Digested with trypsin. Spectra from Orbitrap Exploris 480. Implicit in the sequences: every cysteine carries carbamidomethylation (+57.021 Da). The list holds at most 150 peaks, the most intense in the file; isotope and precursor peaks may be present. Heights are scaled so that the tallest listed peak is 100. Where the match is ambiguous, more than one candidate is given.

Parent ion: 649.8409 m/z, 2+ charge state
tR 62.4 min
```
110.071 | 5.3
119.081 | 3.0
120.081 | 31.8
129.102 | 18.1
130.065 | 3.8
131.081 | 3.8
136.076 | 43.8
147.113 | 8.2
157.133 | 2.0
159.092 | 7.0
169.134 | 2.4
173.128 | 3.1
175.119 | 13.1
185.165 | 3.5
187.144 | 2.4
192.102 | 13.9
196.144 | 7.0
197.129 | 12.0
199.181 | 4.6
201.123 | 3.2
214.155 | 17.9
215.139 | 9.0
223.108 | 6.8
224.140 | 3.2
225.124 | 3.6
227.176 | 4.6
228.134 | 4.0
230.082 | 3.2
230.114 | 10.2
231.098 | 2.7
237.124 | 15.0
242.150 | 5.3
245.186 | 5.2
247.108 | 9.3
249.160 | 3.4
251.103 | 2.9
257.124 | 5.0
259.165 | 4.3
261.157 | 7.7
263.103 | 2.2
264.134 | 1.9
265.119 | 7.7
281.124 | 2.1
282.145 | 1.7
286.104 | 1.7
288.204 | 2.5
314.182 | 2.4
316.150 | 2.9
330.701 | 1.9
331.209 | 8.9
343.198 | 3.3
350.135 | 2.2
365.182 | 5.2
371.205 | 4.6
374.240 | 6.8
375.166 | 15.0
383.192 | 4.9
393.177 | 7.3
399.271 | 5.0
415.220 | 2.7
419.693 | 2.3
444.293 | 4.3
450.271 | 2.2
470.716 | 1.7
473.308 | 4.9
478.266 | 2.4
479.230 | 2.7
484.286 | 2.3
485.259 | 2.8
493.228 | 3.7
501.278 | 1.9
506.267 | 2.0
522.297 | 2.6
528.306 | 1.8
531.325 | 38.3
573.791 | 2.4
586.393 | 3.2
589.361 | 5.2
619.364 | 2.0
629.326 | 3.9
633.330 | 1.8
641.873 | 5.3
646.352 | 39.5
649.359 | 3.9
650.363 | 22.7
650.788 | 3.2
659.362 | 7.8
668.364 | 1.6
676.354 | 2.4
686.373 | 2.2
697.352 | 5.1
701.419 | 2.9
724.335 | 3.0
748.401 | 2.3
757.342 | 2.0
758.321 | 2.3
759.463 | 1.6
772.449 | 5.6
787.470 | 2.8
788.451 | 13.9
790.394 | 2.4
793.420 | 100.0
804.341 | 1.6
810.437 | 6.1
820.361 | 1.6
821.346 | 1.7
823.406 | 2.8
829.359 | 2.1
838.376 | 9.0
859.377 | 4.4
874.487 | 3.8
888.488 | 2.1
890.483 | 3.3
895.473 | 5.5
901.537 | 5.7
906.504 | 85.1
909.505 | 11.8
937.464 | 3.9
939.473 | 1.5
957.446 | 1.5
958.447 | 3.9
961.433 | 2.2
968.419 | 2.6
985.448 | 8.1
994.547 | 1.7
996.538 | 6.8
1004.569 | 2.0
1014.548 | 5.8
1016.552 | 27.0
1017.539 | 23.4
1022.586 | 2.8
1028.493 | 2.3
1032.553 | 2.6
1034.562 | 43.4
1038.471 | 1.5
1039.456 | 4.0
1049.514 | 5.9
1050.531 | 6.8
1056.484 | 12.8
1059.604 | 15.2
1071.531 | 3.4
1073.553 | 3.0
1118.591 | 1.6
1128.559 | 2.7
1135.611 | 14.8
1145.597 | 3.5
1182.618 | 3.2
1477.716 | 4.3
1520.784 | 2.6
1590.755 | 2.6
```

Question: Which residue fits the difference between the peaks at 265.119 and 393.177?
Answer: The step is 128.058; glutamine (Q) has residue mass 128.059 and matches it.

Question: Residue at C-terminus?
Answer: R, arginine.

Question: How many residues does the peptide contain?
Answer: Length: 11 residues.

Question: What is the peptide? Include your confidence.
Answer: YTQLFDSIGVR (99%)

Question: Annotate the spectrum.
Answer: y1 (175.12) | y3 (331.21) | y4 (444.29) | y5 (531.33) | y6 (646.35) | y7 (793.42) | y8 (906.50) | y9 (1034.56) | y10 (1135.61) | b2 (265.12) | b3 (393.18) | y3-NH3 (314.18) | y6-NH3 (629.33) | y8-H2O (888.49) | y9-H2O (1016.55) | y9-NH3 (1017.54) | y10-NH3 (1118.59) | b2-H2O (247.11) | b3-H2O (375.17) | a2 (237.12) | a3 (365.18) | int SI-CO (173.13) | int SI (201.12) | int QL-CO (214.16) | int TQ (230.11) | int QL (242.15) | int FD (263.10) | int DSI (316.15) | int TQL (343.20) | int FDS (350.14) | imm. F (120.08) | imm. Y (136.08)

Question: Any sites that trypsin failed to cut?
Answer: Zero.